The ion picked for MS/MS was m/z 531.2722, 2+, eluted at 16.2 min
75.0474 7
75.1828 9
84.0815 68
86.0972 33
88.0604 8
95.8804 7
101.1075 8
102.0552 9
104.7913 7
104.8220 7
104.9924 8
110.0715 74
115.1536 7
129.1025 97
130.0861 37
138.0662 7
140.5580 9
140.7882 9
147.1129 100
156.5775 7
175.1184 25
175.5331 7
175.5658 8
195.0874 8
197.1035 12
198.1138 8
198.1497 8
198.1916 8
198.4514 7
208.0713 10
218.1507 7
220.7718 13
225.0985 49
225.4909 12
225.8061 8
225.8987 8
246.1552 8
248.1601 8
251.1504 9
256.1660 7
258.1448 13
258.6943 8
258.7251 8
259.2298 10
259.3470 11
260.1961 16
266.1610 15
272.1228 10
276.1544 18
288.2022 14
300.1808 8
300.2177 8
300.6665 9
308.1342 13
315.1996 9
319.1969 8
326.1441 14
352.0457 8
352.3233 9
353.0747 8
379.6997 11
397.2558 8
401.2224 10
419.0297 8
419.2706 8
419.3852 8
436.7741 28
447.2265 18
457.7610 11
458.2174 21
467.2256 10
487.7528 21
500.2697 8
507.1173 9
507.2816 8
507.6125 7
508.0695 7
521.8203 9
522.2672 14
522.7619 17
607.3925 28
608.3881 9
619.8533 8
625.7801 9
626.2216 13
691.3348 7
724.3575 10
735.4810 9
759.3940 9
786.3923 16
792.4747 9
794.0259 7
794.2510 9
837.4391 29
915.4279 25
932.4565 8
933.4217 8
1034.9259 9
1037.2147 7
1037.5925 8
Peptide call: SHLREYEK
Certainty: probable
Monoisotopic mass: 1060.5302 Da
Precursor error: -0.3 ppm
Explained intensity: 46%
Backbone bonds with an ion: 5 of 7
From protein: Intron Large complex component GCFC2 (GCFC2, P16383)
Protein positions: 288-295
Organism: Homo sapiens
Observed mass: 1060.530 Da
Order not shown by the fragments: R4-Y6
Peaks accounted for: 84.0815 is immonium K-NH3 | 86.0972 is immonium L/I | 101.1075 is immonium K | 102.0552 is immonium E | 110.0715 is immonium H | 129.1025 is y1-H2O | 130.0861 is y1-NH3 | 147.1129 is y1 | 197.1035 is a2 | 225.0985 is b2 | 258.1448 is y2-H2O | 276.1544 is y2 | 458.2174 is b7²⁺ | 487.7528 is y7²⁺ | 522.2672 is prec-H2O²⁺ | 522.7619 is prec-NH3²⁺ | 724.3575 is y5 | 786.3923 is b6 | 837.4391 is y6 | 915.4279 is b7

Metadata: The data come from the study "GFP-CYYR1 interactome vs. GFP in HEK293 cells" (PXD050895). Sample organism: Homo sapiens. The study asks which proteins interact with the previously uncharacterised protein CYYR1. HEK293 cells were transfected with GFP-CYYR1 or GFP alone, and lysates were purified on GFP-Trap resin and compared by label-free quantitative proteomics, with five biological replicates per condition. Protease used: trypsin. Note that the data were acquired on Q Exactive HF-X with HCD fragmentation.